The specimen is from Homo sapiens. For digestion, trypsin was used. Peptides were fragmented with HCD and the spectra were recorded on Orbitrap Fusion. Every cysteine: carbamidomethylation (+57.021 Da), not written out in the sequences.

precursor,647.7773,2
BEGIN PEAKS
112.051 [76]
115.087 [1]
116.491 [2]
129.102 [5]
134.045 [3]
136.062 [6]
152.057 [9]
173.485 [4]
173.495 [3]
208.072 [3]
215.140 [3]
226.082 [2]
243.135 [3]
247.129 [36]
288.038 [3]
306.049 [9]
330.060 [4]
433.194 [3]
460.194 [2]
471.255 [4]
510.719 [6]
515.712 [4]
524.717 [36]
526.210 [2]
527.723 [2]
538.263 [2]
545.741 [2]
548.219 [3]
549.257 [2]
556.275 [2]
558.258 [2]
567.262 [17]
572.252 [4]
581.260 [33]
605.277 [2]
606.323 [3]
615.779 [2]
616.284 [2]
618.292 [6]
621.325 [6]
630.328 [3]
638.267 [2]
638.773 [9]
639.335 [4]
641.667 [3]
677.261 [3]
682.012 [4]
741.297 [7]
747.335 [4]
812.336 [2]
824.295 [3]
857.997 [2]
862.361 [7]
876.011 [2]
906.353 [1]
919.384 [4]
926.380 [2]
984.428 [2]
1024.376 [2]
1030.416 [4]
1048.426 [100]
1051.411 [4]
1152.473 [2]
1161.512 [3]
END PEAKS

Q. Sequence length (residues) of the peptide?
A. It has 12 residues.

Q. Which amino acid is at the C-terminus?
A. D, aspartate.

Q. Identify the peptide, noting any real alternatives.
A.
1) AAKEAM[+15.9949]EDGEID (0.99)

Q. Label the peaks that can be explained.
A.
ion	m/z
a2	115.087
y1	134.045
int EI-CO	215.140
int EI	243.135
y2	247.129
y4	433.194
b9(2+)	460.194
b5	471.255
b10-H2O(2+)	515.712
b10(2+)	524.717
y5	548.219
b11-H2O(2+)	572.252
b11(2+)	581.260
parent-CH4SO(2+)	615.779
parent-CH4SO(2+) 13C	616.284
b6	618.292
parent-H2O(2+)	638.773
y6	677.261
b7	747.335
y7	824.295
b8	862.361
b9	919.384
b10-CH4SO	984.428
y9	1024.376
b10-H2O	1030.416
b10	1048.426
y10	1152.473
b11	1161.512

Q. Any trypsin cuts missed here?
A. 1 left uncut: after K3.

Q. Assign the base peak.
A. Peak m/z 1048.426 -> b10: the first 10 residues (AAKEAMEDGE), charge 1+.